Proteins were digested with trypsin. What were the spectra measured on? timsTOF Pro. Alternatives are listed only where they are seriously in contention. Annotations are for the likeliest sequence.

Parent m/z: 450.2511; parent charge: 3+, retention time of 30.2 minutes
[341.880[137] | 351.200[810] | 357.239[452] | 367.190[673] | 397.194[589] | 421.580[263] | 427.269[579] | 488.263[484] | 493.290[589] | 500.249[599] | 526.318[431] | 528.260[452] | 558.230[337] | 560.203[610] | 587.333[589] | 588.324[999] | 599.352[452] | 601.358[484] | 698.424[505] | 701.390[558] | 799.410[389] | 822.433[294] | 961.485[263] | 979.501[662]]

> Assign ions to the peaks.
y3	351.200
y4	488.263
y5	587.333
y9	979.501
b5	427.269
b7	599.352
y6-17(2+)	367.190
y9-18	961.485

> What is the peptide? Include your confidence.
1) KAGLGTAYVHGFK - 99%

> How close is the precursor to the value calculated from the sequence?
Theoretical m/z = 450.2506, thus error = +1.1 ppm.